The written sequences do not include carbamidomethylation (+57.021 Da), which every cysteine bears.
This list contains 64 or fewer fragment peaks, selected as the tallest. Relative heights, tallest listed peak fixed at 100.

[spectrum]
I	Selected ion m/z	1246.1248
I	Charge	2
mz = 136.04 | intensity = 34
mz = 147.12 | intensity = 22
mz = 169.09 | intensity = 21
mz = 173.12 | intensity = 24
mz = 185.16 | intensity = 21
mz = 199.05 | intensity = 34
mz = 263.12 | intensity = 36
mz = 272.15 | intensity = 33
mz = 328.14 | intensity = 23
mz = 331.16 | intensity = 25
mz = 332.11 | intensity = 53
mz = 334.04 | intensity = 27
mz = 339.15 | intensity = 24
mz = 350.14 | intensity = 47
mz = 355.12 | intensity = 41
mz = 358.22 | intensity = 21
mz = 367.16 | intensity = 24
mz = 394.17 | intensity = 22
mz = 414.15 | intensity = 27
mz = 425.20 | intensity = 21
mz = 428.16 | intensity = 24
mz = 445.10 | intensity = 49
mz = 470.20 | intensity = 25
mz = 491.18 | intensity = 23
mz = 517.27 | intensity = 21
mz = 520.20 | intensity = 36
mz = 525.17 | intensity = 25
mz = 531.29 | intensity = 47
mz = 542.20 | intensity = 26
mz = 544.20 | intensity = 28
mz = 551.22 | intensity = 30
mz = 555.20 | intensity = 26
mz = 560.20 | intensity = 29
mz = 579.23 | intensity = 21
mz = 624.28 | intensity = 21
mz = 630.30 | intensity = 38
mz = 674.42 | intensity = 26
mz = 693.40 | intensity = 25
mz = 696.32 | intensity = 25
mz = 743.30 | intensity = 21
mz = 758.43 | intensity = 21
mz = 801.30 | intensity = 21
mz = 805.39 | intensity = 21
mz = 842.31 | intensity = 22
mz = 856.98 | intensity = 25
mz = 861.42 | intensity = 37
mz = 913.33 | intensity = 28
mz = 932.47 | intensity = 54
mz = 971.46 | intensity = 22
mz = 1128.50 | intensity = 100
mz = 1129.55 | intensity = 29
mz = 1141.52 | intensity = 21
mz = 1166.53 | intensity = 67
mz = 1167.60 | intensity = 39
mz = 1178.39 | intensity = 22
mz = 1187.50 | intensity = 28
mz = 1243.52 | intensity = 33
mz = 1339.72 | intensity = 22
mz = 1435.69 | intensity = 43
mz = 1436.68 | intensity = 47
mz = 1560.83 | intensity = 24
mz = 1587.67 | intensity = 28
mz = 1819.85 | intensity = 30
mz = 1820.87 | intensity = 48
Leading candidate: VYSLIDGGVCANNPVACAVAEAIK
P(correct): 90%
Theoretical neutral mass: 2490.2247 Da
Protein: Patatin (Tery_1796, Q114L9)
Position in protein: 186-209
Species: Trichodesmium erythraeum
Residues whose order the peaks leave open: V1-Y2, L4-G8, C10-N13, P14-V15, C17-A18, A20-E21, A22-I23
Fragment assignments: 136.04 Y immonium; 147.12 y1; 263.12 b2; 331.16 y3; 332.11 b3-H2O; 350.14 b3; 531.29 y5; 630.30 y6; 805.39 b8; 861.42 y8; 932.47 y9; 1128.50 y11; 1129.55 y11 isotope; 1187.50 y23-H2O^2; 1339.72 y13-NH3; 1587.67 y15

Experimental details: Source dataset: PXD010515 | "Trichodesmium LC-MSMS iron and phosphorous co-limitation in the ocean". Taxonomy: Trichodesmium erythraeum IMS101. Conditions of this sample: strain: IMS101. The digest was prepared with trypsin. Instrument used: Orbitrap Fusion. Fragment masses are of low resolution, good to about 0.5 m/z.